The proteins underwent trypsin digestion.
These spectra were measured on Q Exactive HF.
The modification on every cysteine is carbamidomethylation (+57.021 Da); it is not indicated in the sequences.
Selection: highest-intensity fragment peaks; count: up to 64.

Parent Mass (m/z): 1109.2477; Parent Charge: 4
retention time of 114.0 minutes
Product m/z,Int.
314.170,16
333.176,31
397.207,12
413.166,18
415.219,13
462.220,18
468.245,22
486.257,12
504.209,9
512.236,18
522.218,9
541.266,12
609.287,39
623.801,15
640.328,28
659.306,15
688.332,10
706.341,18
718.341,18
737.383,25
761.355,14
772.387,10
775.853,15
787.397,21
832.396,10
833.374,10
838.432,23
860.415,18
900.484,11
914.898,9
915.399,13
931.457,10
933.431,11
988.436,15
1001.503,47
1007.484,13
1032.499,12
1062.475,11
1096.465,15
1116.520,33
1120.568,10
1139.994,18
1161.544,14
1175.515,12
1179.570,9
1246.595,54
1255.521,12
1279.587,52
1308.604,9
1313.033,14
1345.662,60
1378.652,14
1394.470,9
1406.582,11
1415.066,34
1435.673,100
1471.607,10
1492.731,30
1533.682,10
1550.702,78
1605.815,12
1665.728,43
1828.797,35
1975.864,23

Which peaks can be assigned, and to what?
| m/z | ion |
|---|---|
| 333.176 | y3+ |
| 462.220 | y4+ |
| 609.287 | y5+ |
| 737.383 | y6+ |
| 838.432 | y7+ |
| 1001.503 | y8+ |
| 1116.520 | y9+ |
| 1279.587 | y10+ |
| 1378.652 | y11+ |
| 1435.673 | y12+ |
| 718.341 | y12++ |
| 1550.702 | y13+ |
| 775.853 | y13++ |
| 1665.728 | y14+ |
| 833.374 | y14++ |
| 1828.797 | y15+ |
| 914.898 | y15++ |
| 1975.864 | y16+ |
| 988.436 | y16++ |
| 1096.465 | y18++ |
| 1139.994 | y19++ |
| 1175.515 | y20++ |
| 1255.521 | y21++ |
| 1313.033 | y22++ |
| 314.170 | b3+ |
| 415.219 | b4+ |
| 486.257 | b5+ |
| 706.341 | b7+ |
| 1246.595 | b12+ |
| 623.801 | b12++ |
| 1345.662 | b13+ |
| 1492.731 | b14+ |
| 1605.815 | b15+ |
| 1533.682 | y13-NH3+ |
| 397.207 | b4-H2O+ |
| 468.245 | b5-H2O+ |
| 688.332 | b7-H2O+ |
| 413.166 | internal PGEE |
| 512.236 | internal PGEEV |
| 659.306 | internal PGEEVF |
| 915.399 | y15++ 13C |

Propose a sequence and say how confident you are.
AIETAGYKPGEEVFLGFDCASSEFYDN(+0.98)GVYDYTKFEGEK
Confidence: confident